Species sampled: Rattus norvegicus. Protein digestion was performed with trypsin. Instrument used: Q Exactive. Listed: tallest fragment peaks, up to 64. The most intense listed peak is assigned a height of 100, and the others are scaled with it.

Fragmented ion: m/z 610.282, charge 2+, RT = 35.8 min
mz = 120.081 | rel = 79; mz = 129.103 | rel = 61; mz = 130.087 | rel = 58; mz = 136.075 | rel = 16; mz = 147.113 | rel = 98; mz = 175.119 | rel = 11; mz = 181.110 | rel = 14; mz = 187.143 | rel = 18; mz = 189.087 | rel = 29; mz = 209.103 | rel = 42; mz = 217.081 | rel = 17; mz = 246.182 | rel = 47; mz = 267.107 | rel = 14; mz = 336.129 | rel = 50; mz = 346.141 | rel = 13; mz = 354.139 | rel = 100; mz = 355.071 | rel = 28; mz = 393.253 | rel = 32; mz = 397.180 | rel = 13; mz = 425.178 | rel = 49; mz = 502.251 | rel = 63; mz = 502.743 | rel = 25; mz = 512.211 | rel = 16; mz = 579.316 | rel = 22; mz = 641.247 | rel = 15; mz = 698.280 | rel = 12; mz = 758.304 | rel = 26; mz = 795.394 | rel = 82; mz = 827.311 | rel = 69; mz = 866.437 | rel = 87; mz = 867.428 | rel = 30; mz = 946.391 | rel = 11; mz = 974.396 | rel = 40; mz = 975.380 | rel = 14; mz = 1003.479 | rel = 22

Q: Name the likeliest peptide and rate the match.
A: SEHASEGEFVK (confidence 0.99)

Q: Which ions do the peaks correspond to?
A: imm F 120.08; y(1)-H2O 129.10; y(1)-NH3 130.09; y(1) 147.11; int HA-CO 181.11; a(2) 189.09; int HA 209.10; b(2) 217.08; y(2) 246.18; int EH 267.11; b(3)-H2O 336.13; b(3) 354.14; y(3) 393.25; b(4) 425.18; y(9)^2 502.25; b(5) 512.21; y(5) 579.32; b(6) 641.25; b(7) 698.28; y(7) 795.39; b(8) 827.31; y(8) 866.44; a(9) 946.39; b(9) 974.40; y(9) 1003.48

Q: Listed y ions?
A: y1, y2, y3, y5, y7, y8 and y9.

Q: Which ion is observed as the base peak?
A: The annotation at m/z 354.139 is b(3), which stands for the first 3 residues (SEH), charge 1+.

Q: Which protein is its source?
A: Basigin (Bsg, P26453), residues 229 to 239.

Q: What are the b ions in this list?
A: b2, b3, b4, b5, b6, b7, b8 and b9.